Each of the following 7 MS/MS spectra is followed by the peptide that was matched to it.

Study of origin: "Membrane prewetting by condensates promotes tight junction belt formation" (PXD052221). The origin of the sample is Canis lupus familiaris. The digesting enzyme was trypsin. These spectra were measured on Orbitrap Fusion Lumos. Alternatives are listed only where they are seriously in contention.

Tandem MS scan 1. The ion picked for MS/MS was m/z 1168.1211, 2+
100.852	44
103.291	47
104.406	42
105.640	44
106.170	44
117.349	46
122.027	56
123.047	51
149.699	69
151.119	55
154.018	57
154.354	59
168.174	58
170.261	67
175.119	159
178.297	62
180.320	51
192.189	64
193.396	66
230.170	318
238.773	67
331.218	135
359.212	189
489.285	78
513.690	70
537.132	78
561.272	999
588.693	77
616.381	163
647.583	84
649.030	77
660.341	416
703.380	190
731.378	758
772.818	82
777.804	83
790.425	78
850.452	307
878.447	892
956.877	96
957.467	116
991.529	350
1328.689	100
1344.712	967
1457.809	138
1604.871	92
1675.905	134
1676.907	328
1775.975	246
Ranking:
1. (tmt)-ESDVAFIPTSGLSGENLITR, 90%
Calculated mass: 2334.2270 Da
Marked peaks:
mz,ion
175.119,y1
230.170,intact tag
331.218,a1
359.212,b1
561.272,b3
616.381,y5
660.341,b4
703.380,a5
731.378,b5
850.452,a6
878.447,b6
991.529,b7
1344.712,y13
1457.809,y14
1604.871,y15
1675.905,y16

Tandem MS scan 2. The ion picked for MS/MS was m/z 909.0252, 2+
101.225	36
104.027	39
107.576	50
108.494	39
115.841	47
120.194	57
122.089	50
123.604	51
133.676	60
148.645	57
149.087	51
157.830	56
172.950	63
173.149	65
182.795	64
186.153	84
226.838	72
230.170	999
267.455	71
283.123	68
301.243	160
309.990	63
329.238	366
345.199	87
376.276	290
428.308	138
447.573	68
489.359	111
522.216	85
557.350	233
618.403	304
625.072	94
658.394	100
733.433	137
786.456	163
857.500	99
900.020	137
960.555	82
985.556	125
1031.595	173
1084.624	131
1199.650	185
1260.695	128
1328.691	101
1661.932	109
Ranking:
1. (tmt)-VVETQAQVDELK(tmt), 99%
Calculated mass: 1816.0348 Da
Marked peaks:
mz,ion
230.170,intact tag
301.243,a1
329.238,b1
376.276,y1
428.308,b2
489.359,y2
557.350,b3
618.403,y3
658.394,b4
733.433,y4
786.456,b5
857.500,b6
900.020,parent-H2O++
960.555,y6
985.556,b7
1031.595,y7
1084.624,b8
1199.650,b9
1260.695,y9
1328.691,b10

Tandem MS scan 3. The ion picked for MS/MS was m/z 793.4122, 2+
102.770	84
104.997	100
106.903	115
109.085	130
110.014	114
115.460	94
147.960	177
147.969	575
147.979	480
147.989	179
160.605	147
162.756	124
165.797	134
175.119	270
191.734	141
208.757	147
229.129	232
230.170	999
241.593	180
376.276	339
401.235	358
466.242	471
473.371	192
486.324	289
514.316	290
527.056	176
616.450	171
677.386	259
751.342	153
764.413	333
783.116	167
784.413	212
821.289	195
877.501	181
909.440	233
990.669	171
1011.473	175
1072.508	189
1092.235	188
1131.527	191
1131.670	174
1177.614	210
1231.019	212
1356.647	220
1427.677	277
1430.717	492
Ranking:
1. (tmt)-GNIYSLNEGYAR, 99%
Calculated mass: 1584.8099 Da
Marked peaks:
mz,ion
175.119,y1
229.129,y2-NH3
230.170,intact tag
401.235,b2
466.242,y4
486.324,a3
514.316,b3
677.386,b4
764.413,b5
784.413,parent-H2O++
877.501,b6
909.440,y8
1072.508,y9
1177.614,b9

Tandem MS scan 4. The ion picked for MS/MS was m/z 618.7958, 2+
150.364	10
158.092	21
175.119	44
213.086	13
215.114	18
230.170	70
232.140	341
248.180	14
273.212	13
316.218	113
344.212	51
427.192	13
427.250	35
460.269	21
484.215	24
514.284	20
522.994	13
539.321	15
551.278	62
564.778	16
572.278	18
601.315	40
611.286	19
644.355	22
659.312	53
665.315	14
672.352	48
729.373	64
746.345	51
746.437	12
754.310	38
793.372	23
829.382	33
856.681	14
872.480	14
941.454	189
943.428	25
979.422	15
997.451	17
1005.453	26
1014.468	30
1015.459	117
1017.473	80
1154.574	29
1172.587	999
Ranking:
1. (tmt)-NM(ox)SSAGPDGR, 99%
Calculated mass: 1235.5767 Da
Marked peaks:
mz,ion
158.092,y1-NH3
175.119,y1
215.114,y2-NH3
230.170,intact tag
232.140,y2
316.218,a1
344.212,b1
427.192,y4-NH3
427.250,b2-CH4SO
484.215,y5-NH3
514.284,b3-CH4SO
572.278,y6
601.315,b4-CH4SO
659.312,y7
665.315,b4
672.352,b5-CH4SO
729.373,b6-CH4SO
746.345,y8
793.372,b6
829.382,y9-CH4SO
941.454,b8-CH4SO
1005.453,b8

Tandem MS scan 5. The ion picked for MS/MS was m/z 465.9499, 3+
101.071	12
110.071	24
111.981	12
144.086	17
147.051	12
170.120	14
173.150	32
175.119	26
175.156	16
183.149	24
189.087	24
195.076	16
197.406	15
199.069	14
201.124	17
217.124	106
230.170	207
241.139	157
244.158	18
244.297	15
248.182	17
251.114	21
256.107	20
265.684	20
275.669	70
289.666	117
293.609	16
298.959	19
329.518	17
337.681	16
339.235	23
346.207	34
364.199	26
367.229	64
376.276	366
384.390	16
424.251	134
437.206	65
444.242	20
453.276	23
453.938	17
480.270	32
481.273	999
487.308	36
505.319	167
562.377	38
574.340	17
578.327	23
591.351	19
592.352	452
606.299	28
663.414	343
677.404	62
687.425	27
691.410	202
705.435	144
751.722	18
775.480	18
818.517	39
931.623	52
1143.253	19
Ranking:
1. (tmt)-HGGPLLSEK(tmt), 99%
Calculated mass: 1394.8287 Da
Marked peaks:
mz,ion
110.071,imm(H)
201.124,internal LS
230.170,intact tag
241.139,b3++
244.158,y2-H2O++
289.666,b4++
339.235,a1
346.207,b5++
367.229,b1
376.276,y1
424.251,b2
453.276,a3
481.273,b3
487.308,y2-H2O
505.319,y2
574.340,y3-H2O
578.327,b4
592.352,y3
663.414,a5
687.425,y4-H2O
691.410,b5
705.435,y4
818.517,y5

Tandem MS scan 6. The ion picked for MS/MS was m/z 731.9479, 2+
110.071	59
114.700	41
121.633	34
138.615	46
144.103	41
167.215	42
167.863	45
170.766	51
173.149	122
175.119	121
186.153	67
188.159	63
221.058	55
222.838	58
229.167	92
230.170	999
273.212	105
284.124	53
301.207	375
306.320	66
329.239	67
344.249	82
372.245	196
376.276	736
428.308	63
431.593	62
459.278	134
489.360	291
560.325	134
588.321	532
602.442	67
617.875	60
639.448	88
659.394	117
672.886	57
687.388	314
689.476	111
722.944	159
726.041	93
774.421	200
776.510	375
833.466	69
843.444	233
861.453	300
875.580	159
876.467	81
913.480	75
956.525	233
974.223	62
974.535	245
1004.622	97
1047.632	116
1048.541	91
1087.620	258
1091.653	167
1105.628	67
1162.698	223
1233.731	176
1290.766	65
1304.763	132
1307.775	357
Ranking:
1. (tmt)-AASEVSSIIK(tmt), 99%
Calculated mass: 1461.8808 Da
Marked peaks:
mz,ion
230.170,intact tag
273.212,a1
301.207,b1
344.249,a2
372.245,b2
376.276,y1
459.278,b3
489.360,y2
560.325,a4
588.321,b4
602.442,y3
659.394,a5
687.388,b5
689.476,y4
722.944,parent-H2O++
774.421,b6
776.510,y5
843.444,b7-H2O
861.453,b7
875.580,y6
956.525,b8-H2O
974.535,b8
1004.622,y7
1087.620,b9
1091.653,y8
1162.698,y9

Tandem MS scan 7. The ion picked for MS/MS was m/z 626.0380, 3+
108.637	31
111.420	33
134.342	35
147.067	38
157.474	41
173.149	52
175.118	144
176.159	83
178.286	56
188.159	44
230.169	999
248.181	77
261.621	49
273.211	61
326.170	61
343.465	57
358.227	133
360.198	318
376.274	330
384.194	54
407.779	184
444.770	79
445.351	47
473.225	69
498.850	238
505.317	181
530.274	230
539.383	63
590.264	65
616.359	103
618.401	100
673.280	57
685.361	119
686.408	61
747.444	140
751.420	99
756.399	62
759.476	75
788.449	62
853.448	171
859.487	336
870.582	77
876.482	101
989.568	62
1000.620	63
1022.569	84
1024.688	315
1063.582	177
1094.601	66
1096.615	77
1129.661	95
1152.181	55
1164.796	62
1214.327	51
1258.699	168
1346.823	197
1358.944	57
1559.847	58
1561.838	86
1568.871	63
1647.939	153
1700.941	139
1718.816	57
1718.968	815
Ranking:
1. (tmt)-ANDK(tmt)IEELEK(tmt), 99%
Calculated mass: 1875.0922 Da
Marked peaks:
mz,ion
230.169,intact tag
273.211,a1
376.274,y1
505.317,y2
530.274,b3
618.401,y3
747.444,y4
788.449,y9++
876.482,y5
989.568,y6
1000.620,b5
1129.661,b6
1258.699,b7
1346.823,y7